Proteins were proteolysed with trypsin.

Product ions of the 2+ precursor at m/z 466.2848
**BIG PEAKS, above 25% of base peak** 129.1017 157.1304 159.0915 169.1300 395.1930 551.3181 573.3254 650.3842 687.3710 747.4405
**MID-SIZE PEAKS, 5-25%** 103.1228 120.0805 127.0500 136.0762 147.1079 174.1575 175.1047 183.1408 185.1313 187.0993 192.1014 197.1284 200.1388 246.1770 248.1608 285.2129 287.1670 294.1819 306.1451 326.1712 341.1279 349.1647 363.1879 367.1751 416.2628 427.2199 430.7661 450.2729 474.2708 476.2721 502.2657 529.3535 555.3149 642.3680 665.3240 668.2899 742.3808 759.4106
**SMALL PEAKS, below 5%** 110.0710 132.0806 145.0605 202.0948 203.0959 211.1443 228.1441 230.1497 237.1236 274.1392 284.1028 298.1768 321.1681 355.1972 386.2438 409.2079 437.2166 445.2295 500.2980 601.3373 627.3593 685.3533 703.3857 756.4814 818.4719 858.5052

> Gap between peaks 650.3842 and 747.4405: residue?
The peaks are 97.0563 apart, matching proline (P) with residue mass 97.0528.

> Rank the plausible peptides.
1) LAPVTGFVK, 0.99

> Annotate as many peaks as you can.
120.08 (imm. F), 129.10 (y1-H2O), 185.13 (b2), 246.18 (y2), 298.18 (int. PVT), 306.15 (int. TGF), 355.20 (int. PVTG), 450.27 (y4), 502.27 (int. PVTGF), 551.32 (y5), 601.34 (int. PVTGFV), 650.38 (y6), 747.44 (y7), 818.47 (y8)

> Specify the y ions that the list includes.
y2, y4, y5, y6, y7 and y8.

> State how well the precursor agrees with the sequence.
The calculated m/z comes out at 466.2842, for an error of +1.3 ppm.